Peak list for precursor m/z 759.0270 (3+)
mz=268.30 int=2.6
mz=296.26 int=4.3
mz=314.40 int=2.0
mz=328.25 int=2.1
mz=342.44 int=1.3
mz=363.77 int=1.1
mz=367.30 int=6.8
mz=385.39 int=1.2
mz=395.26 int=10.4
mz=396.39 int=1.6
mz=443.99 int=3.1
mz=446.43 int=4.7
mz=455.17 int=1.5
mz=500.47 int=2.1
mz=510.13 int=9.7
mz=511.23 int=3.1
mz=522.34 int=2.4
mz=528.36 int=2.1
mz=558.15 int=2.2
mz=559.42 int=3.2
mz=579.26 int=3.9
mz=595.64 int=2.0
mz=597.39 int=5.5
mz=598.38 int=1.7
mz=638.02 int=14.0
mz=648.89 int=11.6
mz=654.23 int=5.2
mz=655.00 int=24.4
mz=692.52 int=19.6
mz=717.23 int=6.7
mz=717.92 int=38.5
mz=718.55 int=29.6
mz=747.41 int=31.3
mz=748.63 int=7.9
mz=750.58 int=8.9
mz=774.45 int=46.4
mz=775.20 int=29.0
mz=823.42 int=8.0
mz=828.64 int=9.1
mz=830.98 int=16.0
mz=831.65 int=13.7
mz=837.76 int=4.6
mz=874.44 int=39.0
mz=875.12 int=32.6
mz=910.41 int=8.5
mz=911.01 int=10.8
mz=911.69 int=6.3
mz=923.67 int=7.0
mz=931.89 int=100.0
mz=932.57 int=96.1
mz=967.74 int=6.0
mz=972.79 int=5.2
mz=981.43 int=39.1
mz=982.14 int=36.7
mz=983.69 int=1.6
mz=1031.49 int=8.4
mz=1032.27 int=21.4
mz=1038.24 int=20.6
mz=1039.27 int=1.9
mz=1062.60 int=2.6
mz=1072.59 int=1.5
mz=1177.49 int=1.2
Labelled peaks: y4 = 522.34, y7++ = 443.99, y10++ = 638.02, y11++ = 717.92, y12++ = 774.45, y13++ = 830.98, y14++ = 874.44, y15++ = 931.89, y16+++ = 655.00, y17++ = 1038.24, y17+++ = 692.52, b5 = 528.36, y3-H2O = 367.30, b3-H2O = 296.26, b4-H2O = 395.26, b5-H2O = 510.13, b6-H2O = 597.39, b8-H2O = 823.42, y16++ or y8-H2O = 981.43, b4-H2O isotope = 396.39, b5-H2O isotope = 511.23, b6-H2O isotope = 598.38
Leading candidate: EAIVDSLLC[Carbamidomethyl]C[Carbamidomethyl]DLC[Carbamidomethyl]GFHLPR
Match confidence: 0.99
Mods: carbamidomethylation on C9, carbamidomethylation on C10 and carbamidomethylation on C13; Chemical formula: C97H155N27O30S3; Error: -0.2 ppm; Matched intensity: 49%; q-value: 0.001; Protein: Glucosylglycerol-phosphate synthase (ggpS, O65979); Observed mass: 2274.059 Da; Stretches of unproven order: E1-A2, C10-L12, C13-F15, H16-R19

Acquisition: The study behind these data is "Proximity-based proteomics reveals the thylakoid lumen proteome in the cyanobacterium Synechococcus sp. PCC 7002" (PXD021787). Species in the dataset: Synechococcus sp. and Picosynechococcus sp. PCC 7002. Sample details: strain: PCC 7002; material: cells; medium: A+ medium, 37 °C, continuous light; treatment: biotin-phenol 2.5 mM 30 min then H2O2 10 mM 1 min (APEX2 labelling); extract: streptavidin enrichment of biotinylated proteins, on-bead trypsin digest. Protein digestion was performed with trypsin. The mass spectrometer was Q Exactive HF-X. Expect fragment mass errors of up to 0.5 m/z.